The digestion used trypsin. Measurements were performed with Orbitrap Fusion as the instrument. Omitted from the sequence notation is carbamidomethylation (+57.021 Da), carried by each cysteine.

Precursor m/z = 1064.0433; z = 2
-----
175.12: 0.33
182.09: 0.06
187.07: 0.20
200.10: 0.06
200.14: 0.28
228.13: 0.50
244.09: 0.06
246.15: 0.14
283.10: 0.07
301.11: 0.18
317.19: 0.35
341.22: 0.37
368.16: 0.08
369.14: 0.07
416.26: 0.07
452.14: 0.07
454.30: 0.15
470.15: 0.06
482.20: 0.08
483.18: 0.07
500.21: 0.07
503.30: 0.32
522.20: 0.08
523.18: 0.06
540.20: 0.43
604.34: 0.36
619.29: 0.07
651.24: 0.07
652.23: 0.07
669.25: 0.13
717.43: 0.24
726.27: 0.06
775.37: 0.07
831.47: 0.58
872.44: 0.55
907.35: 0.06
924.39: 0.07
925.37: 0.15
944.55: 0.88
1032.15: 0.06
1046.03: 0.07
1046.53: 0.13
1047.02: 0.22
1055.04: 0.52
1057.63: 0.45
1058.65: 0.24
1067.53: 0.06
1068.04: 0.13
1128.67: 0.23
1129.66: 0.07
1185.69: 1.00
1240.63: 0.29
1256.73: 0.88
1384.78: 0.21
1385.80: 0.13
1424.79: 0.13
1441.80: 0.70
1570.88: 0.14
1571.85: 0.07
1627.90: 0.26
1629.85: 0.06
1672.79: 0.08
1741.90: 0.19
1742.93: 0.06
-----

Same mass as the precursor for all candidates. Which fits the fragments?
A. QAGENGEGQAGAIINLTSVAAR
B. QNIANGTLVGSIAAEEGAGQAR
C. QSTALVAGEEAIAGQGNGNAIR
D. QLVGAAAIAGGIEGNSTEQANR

A

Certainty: confident
Assigned peaks: 1185.69 = y12, 944.55 = y9, 1256.73 = y13, 1441.80 = y15, 831.47 = y8, 1055.04 = precursor-H2O++, 1057.63 = y10, 540.20 = b6-NH3, 604.34 = y6, 317.19 = y3, 175.12 = y1, 503.30 = y5, 1627.90 = y17, 717.43 = y7, 1128.67 = y11, 1384.78 = y14, 187.07 = internal GE, 1741.90 = y18, 301.11 = internal GEN, 925.37 = b10-NH3, 1570.88 = y16, 246.15 = y2, 1424.79 = y15-NH3, 669.25 = b7-NH3, 368.16 = b4-H2O, 482.20 = b5-H2O, 500.21 = b5, 483.18 = b5-NH3, 416.26 = y4, 369.14 = b4-NH3, 924.39 = b10-H2O, 283.10 = internal GEN-H2O, 726.27 = b8-NH3, 182.09 = b2-H2O, 244.09 = internal EN, 200.10 = b2
Likely co-fragmented peptide: NIIIASGSEPASLPGVEVDEK, 2+, precursor 1063.05. Ions: 228.13 = b2, 341.22 = b3, 454.30 = b4, 619.29 = y5, 872.44 = y8